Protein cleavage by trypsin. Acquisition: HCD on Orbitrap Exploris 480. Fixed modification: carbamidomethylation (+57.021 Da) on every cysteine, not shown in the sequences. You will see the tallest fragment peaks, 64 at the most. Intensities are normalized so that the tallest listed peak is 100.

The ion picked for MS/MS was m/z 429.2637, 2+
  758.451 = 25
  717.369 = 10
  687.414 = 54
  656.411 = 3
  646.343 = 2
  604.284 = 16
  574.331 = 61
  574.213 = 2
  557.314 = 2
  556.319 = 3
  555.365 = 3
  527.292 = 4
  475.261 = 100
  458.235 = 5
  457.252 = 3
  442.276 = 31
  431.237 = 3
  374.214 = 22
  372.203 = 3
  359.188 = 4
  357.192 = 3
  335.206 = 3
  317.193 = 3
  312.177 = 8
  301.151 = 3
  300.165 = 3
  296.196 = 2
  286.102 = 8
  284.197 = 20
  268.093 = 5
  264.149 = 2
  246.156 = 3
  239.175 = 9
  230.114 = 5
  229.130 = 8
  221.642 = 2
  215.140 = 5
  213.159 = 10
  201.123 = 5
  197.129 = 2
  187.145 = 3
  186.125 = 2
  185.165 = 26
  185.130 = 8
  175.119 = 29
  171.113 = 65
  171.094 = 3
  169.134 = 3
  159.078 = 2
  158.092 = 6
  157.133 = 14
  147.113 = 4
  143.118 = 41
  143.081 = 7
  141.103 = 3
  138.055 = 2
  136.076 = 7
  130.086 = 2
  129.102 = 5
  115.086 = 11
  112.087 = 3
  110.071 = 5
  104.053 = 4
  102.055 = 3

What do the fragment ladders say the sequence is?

Precursor m/z = 429.2637, charge = 2+, neutral mass = 856.513 Da.

Stepping through the y ions from the C-terminus, beginning from water plus a proton (19.018):
y1 175.119: +156.101 = R
y2 246.156: +71.037 = A
y3 317.193: +71.037 = A
y4 374.214: +57.021 = G
y5 475.261: +101.047 = T
y6 574.331: +99.070 = V
y7 687.414: +113.083 = L/I
y8 758.451: +71.037 = A
Subtract the last y ion from the whole peptide (MH+): 99.07 = V

For the b series, read from the N-terminus and start from a proton (1.007):
b2 171.113: +170.106 = tentatively A + V, or G + L/I, order unknown
b3 284.197: +113.084 = L/I

The matched peptide reads VALVTGAAR and has a calculated mass of 856.513 Da. The ladders do not distinguish L from I.

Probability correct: 99%
Peak annotations:
m/z 112.087: imm R-NH3
m/z 115.086: internal AA-CO
m/z 143.081: internal AA
m/z 143.118: a2
m/z 157.133: internal AL-CO
m/z 158.092: y1-NH3
m/z 159.078: internal TG
m/z 171.113: b2
m/z 175.119: y1
m/z 185.130: internal AL
m/z 185.165: internal LV-CO
m/z 201.123: internal VT
m/z 213.159: internal LV
m/z 229.130: y2-NH3
m/z 230.114: internal TGA
m/z 246.156: y2
m/z 284.197: b3
m/z 300.165: y3-NH3
m/z 301.151: internal TGAA
m/z 317.193: y3
m/z 335.206: y7-H2O^2+
m/z 357.192: y4-NH3
m/z 374.214: y4
m/z 457.252: y5-H2O
m/z 458.235: y5-NH3
m/z 475.261: y5
m/z 556.319: y6-H2O
m/z 574.331: y6
m/z 687.414: y7
m/z 758.451: y8